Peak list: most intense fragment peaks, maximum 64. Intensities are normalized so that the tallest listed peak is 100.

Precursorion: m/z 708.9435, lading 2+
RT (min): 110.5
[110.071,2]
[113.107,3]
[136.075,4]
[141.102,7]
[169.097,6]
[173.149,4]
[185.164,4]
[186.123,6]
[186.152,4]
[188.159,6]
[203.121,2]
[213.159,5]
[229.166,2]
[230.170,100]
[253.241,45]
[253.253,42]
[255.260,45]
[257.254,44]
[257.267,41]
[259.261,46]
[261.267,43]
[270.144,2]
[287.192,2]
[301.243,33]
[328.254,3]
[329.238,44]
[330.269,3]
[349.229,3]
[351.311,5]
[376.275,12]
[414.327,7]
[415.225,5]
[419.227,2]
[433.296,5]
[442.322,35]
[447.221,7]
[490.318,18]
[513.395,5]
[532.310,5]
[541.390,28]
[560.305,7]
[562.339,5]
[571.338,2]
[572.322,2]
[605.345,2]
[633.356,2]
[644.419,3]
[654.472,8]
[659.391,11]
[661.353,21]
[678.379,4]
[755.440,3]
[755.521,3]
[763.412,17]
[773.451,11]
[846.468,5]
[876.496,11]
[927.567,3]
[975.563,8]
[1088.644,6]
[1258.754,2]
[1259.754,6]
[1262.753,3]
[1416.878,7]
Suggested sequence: [TMT6plex]-VIVITGDNK[TMT6plex]
Probability correct: 99%
PTMs: a TMT 6/10/11-plex tag on the N-terminus and a TMT 6/10/11-plex tag on K9; Calculated monoisotopic mass: 1415.8754 Da; Precursor error: -2.1 ppm; Matched intensity: 41%; Bond coverage: 8 of 8; From protein: Calcium-transporting ATPase (MGAL_10B034809, A0A8B6G4E0); Residues: 621-629; Order taken from the database: none
Labelled peaks: 376.275 is y1; 490.318 is y2; 605.345 is y3; 763.412 is y5; 876.496 is y6; 975.563 is y7; 1088.644 is y8; 329.238 is b1; 442.322 is b2; 541.390 is b3; 654.472 is b4; 755.521 is b5; 927.567 is b7; 301.243 is a1; 414.327 is a2; 513.395 is a3; 1416.878 is precursor; 230.170 is intact tag

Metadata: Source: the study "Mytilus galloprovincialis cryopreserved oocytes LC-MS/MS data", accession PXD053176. The sample comes from Mytilus galloprovincialis. Recorded for this sample: material: oocytes; multiplexed conditions: seawater control, DMSO 1.5 M, ethylene glycol 1.5 M, each cryoprotectant with flash freezing or monitored slow freezing; fraction: 5. Digested with trypsin. Acquisition instrument: LTQ Orbitrap Elite.